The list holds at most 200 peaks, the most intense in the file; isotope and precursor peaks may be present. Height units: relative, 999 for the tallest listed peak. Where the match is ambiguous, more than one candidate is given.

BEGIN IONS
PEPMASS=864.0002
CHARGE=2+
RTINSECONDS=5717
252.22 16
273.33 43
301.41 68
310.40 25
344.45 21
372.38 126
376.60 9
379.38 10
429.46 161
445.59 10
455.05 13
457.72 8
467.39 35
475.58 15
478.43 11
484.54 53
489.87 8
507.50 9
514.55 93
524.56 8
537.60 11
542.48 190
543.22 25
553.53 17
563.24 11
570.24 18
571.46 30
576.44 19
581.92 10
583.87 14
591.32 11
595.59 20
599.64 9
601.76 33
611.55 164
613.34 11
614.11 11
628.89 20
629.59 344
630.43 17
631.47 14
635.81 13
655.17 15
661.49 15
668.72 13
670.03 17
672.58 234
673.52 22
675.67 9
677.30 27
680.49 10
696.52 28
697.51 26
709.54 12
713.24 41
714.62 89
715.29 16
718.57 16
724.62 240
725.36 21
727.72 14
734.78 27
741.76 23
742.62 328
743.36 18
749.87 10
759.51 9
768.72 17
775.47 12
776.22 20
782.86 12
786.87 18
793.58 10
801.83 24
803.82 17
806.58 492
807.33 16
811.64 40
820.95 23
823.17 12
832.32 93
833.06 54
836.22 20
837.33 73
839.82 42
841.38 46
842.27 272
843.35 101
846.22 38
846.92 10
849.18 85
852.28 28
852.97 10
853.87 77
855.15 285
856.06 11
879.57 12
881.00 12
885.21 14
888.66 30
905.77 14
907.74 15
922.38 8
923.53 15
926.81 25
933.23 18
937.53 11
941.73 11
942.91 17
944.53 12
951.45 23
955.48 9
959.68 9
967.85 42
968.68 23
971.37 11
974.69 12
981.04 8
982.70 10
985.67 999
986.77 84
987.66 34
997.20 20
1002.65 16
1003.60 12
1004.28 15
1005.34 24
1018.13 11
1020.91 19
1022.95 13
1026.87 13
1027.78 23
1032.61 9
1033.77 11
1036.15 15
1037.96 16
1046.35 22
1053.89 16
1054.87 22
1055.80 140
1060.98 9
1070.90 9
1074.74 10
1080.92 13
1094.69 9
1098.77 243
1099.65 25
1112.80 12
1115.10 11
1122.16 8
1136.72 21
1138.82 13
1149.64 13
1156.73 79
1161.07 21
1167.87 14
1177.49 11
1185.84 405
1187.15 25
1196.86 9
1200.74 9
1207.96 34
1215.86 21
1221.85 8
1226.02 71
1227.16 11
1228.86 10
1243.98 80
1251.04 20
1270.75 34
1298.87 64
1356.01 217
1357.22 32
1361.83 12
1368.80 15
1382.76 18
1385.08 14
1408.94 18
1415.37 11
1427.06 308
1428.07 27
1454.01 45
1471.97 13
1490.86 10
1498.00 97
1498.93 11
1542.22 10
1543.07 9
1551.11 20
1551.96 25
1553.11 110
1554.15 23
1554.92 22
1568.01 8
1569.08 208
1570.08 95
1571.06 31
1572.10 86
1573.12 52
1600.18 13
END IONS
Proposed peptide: [TMT6plex]-AAGLSLPSETSPLVR [secure, 99%]
PTMs: a TMT 6/10/11-plex tag on the N-terminus; Molecular formula: C73[13C]4H132N19[15N]O24; Theoretical neutral mass: 1725.9828 Da; Precursor mass error: +1.8 ppm; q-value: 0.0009; Precursor neutral mass: 1725.986 Da; Termini: one end was not made by the enzyme
Peak annotations:
ion	m/z
a1	273.33
b1	301.41
a2	344.45
b2	372.38
b3	429.46
y4-NH3	467.39
y4	484.54
a4	514.55
b4	542.48
y5	571.46
b5-H2O	611.55
b5	629.59
b5 isotope	630.43
y6	672.58
y6 isotope	673.52
a6	714.62
b6-H2O	724.62
b6	742.62
b7	839.82
prec-H2O^2	855.15
y8	888.66
b8	926.81
y9	985.67
y9 isotope	986.77
a9	1027.78
b9	1055.80
y10	1098.77
y10 isotope	1099.65
b10	1156.73
y11	1185.84
a11	1215.86
b11	1243.98
y12	1298.87
y13	1356.01
y14	1427.06
y14 isotope	1428.07
b13	1454.01
b14	1553.11
b14 isotope	1554.15

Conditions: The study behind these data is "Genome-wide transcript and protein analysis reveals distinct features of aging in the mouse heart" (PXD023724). Sample species: Mus musculus. Conditions of this sample: strain: Diversity Outbred; material: heart; mixed in run: 10 mice of ages 6, 12 and 18 months, both sexes. The proteins underwent trypsin digestion. Tandem mass spectra were obtained on Orbitrap Fusion by means of CID fragmentation. The fragment scans are low resolution (about ±0.5 m/z).